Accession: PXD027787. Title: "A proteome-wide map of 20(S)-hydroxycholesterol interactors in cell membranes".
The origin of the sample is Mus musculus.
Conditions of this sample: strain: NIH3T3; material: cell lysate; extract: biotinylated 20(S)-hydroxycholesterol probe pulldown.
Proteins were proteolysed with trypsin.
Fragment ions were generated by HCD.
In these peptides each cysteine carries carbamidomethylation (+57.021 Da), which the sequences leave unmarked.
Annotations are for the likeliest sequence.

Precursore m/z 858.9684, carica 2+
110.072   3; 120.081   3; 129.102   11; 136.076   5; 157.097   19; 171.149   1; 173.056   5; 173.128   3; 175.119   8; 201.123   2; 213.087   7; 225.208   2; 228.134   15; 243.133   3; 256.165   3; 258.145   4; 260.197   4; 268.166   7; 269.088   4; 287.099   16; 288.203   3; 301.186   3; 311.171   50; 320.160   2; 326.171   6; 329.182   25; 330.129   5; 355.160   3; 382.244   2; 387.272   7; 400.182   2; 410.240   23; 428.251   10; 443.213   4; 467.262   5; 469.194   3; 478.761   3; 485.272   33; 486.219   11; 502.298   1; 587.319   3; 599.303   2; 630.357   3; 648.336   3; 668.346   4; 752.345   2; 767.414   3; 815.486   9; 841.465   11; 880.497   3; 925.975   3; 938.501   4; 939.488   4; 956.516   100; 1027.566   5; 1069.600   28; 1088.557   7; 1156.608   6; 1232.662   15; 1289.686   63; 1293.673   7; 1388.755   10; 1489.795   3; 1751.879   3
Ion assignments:
mz,ion
175.12,y1
288.20,y2
387.27,y3
502.30,y4
630.36,y5
956.52,y8
478.76,y8(2+)
1069.60,y9
1232.66,y10
1289.69,y11
1388.76,y12
1489.80,y13
157.10,b1
228.13,b2
329.18,b3
428.25,b4
485.27,b5
648.34,b6
938.50,y8-H2O
939.49,y8-NH3
311.17,b3-H2O
410.24,b4-H2O
467.26,b5-H2O
129.10,a1
301.19,a3
173.13,int. TV-CO
201.12,int. TV
258.15,int. TVG
320.16,int. VGY
136.08,imm Y
Best candidate: (carb)-IATVGYLPTQQDVLR, probability 0.90
Mods: carbamylation on the N-terminus
Mass error: +0.9 ppm
Explained intensity: 74%
Bond coverage: 12 of 14
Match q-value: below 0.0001
Species: Mus musculus
Neutral mass: 1715.922 Da